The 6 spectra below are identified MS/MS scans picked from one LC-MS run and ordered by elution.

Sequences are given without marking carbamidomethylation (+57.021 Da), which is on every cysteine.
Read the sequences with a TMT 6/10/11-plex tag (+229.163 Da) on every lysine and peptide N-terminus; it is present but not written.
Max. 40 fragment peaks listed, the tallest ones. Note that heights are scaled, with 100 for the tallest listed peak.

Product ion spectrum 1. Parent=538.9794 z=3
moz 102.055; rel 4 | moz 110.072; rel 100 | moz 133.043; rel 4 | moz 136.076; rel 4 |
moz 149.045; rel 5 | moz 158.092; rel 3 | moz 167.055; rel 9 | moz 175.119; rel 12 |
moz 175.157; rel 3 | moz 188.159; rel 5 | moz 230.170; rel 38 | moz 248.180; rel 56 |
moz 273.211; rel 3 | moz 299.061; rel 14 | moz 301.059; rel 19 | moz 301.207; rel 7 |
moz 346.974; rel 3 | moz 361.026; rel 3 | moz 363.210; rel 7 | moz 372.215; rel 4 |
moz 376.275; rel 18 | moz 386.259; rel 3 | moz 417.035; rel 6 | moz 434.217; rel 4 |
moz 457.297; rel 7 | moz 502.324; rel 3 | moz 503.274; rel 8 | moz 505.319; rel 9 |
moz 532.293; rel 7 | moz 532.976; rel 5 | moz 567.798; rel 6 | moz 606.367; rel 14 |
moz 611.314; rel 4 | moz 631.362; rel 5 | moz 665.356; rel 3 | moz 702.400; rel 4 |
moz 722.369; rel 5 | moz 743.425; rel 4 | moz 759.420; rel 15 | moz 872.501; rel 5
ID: SNTVAGIHTEK
Estimated confidence: firm
Modified residues: only the fixed ones
Calculated monoisotopic mass: 1613.9143 Da
Precursor error: +1.3 ppm
Assigned peaks: 102.055 -> immonium E, 110.072 -> immonium H, 230.170 -> intact tag, 363.210 -> y4-18^2, 372.215 -> y4^2, 376.275 -> y1, 505.319 -> y2, 532.293 -> b3, 532.976 -> precursor-18^3, 606.367 -> y3, 631.362 -> b4, 702.400 -> b5, 743.425 -> y4, 759.420 -> b6, 872.501 -> b7

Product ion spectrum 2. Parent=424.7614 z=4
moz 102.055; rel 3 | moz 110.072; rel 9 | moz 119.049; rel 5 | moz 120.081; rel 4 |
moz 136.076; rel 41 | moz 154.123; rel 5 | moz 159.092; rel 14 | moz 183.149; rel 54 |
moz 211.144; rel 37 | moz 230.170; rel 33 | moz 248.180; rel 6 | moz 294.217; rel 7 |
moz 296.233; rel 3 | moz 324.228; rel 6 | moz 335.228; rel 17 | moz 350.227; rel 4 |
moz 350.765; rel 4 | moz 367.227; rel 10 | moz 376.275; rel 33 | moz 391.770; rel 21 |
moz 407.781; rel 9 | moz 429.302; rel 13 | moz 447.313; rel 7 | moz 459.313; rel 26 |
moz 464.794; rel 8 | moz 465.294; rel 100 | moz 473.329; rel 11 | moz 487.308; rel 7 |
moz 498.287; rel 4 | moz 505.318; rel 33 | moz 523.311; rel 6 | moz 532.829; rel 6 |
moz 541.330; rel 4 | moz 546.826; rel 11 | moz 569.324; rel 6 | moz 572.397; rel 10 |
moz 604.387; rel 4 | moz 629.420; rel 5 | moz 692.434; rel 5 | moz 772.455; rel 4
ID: KINDYVEK
Estimated confidence: firm
Modified residues: only the fixed ones
Calculated monoisotopic mass: 1695.0176 Da
Precursor error: -0.6 ppm
Assigned peaks: 102.055 -> immonium E, 136.076 -> immonium Y, 230.170 -> intact tag, 294.217 -> b1^2, 376.275 -> y1, 407.781 -> b3^2, 465.294 -> b4^2, 487.308 -> y2-18, 505.318 -> y2, 546.826 -> b5^2, 604.387 -> y3

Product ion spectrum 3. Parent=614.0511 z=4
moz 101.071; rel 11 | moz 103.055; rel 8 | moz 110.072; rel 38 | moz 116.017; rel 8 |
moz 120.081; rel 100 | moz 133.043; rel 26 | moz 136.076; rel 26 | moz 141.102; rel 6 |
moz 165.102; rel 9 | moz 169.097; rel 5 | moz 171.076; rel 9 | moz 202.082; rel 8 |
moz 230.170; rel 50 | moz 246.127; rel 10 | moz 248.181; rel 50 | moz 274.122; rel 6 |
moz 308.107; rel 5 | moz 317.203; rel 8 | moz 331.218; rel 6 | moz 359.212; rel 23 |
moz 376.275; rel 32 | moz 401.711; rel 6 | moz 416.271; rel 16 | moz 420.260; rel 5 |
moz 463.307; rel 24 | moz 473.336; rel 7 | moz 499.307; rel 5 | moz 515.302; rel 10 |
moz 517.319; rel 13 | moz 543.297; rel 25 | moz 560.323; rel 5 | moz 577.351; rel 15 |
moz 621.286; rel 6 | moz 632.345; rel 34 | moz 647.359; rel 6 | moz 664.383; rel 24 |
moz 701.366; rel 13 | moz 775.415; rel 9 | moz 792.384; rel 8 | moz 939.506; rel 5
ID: SVTDCTSNFCLFQSNSK
Estimated confidence: firm
Modified residues: only the fixed ones
Calculated monoisotopic mass: 2452.1768 Da
Precursor error: -0.6 ppm
Assigned peaks: 101.071 -> immonium Q, 120.081 -> immonium F, 133.043 -> immonium C(cam), 202.082 -> int. SN, 230.170 -> intact tag, 246.127 -> int. CL-28, 274.122 -> int. CL, 308.107 -> int. FC, 317.203 -> b1, 376.275 -> y1, 416.271 -> b2, 463.307 -> y2, 499.307 -> b3-18, 517.319 -> b3, 560.323 -> y3-17, 577.351 -> y3, 632.345 -> b4, 647.359 -> y4-17, 664.383 -> y4, 775.415 -> y5-17, 939.506 -> y6

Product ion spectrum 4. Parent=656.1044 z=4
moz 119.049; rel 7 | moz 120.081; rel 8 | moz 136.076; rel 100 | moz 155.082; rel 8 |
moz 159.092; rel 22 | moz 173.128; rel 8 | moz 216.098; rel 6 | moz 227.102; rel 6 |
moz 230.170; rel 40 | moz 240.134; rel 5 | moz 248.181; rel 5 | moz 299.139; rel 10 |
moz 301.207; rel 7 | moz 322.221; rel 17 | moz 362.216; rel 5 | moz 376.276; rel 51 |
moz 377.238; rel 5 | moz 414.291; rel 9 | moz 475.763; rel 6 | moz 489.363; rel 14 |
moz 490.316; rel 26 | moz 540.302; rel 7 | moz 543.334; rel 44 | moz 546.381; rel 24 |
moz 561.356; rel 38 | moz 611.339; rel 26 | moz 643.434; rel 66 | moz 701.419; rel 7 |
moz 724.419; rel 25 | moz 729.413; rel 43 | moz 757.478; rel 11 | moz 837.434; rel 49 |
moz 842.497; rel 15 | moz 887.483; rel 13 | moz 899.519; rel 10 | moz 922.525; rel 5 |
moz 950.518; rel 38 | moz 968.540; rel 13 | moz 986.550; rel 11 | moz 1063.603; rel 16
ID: ALEWLGSIDTGGNTGYNPGLK
Estimated confidence: firm
Modified residues: only the fixed ones
Calculated monoisotopic mass: 2620.3903 Da
Precursor error: -0.7 ppm
Assigned peaks: 136.076 -> immonium Y, 155.082 -> int. PG, 159.092 -> immonium W, 216.098 -> int. NT, 230.170 -> intact tag, 301.207 -> b1, 322.221 -> y4^2, 376.276 -> y1, 414.291 -> b2, 489.363 -> y2, 543.334 -> b3, 546.381 -> y3, 643.434 -> y4, 701.419 -> a4, 729.413 -> b4, 757.478 -> y5, 842.497 -> b5, 899.519 -> b6, 968.540 -> b7-18, 986.550 -> b7

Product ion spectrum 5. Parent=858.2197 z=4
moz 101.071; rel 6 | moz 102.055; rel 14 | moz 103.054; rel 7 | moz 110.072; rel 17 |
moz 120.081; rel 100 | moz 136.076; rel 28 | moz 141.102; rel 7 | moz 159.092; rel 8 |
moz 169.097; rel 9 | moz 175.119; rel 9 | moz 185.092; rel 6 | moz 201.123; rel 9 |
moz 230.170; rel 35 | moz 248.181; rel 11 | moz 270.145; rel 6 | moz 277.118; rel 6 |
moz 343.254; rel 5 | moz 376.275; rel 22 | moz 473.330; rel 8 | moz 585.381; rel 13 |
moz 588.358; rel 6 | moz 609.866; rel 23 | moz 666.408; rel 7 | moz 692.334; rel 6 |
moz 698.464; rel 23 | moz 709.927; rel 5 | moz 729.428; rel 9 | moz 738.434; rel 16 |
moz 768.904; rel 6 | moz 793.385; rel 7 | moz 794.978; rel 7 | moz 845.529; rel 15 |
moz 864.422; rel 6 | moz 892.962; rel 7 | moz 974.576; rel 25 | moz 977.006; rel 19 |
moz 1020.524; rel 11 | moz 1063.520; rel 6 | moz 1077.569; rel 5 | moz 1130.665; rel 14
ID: IIELFEVGFLSPATFTVYEYHRPDK
Estimated confidence: firm
Modified residues: only the fixed ones
Calculated monoisotopic mass: 3428.8426 Da
Precursor error: +2.1 ppm
Assigned peaks: 102.055 -> immonium E, 110.072 -> immonium H, 120.081 -> immonium F, 136.076 -> immonium Y, 141.102 -> int. PA-28, 169.097 -> int. PA, 185.092 -> int. SP, 201.123 -> int. LS, 230.170 -> intact tag, 270.145 -> int. PAT, 277.118 -> int. FE, 343.254 -> b1, 376.275 -> y1, 585.381 -> b3, 588.358 -> y3, 698.464 -> b4, 768.904 -> y10^2, 845.529 -> b5, 892.962 -> y12^2, 974.576 -> b6, 977.006 -> y14^2, 1020.524 -> y15^2, 1130.665 -> b8

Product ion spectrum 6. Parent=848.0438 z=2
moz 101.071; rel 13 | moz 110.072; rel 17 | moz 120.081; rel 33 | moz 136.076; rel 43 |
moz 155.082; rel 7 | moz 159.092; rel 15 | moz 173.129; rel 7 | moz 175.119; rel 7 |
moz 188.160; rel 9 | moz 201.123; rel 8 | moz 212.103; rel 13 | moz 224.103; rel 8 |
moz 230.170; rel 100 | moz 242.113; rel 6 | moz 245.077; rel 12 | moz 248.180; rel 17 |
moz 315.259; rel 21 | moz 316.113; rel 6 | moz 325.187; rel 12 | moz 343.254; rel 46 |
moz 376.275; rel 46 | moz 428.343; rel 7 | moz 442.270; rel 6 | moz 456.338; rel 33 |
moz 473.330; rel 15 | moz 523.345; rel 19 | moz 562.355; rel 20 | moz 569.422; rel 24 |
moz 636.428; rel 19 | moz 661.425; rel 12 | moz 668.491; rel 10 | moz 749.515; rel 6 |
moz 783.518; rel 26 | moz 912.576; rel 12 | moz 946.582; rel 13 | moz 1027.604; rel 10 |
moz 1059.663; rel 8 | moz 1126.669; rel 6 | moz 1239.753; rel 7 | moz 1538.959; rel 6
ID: LILVDYILFK
Estimated confidence: firm
Modified residues: only the fixed ones
Calculated monoisotopic mass: 1694.0788 Da
Precursor error: -3.4 ppm
Assigned peaks: 120.081 -> immonium F, 136.076 -> immonium Y, 230.170 -> intact tag, 315.259 -> a1, 343.254 -> b1, 376.275 -> y1, 428.343 -> a2, 456.338 -> b2, 523.345 -> y2, 569.422 -> b3, 636.428 -> y3, 668.491 -> b4, 749.515 -> y4, 783.518 -> b5, 912.576 -> y5, 946.582 -> b6, 1027.604 -> y6, 1059.663 -> b7, 1126.669 -> y7, 1239.753 -> y8

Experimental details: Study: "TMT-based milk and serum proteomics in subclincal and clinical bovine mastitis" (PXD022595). Organism(s): Bos taurus. Naturally occurring bovine mastitis was studied by quantifying milk and serum proteome changes in healthy cows, cows with subclinical mastitis and cows with clinical mastitis. Samples from individual cows were TMT sixplex labelled together with a pooled internal standard and analysed by shotgun LC-MS/MS; these runs are the serum sets. Recorded for this sample: material: serum. The digest was prepared with trypsin. What were the spectra measured on? Q Exactive.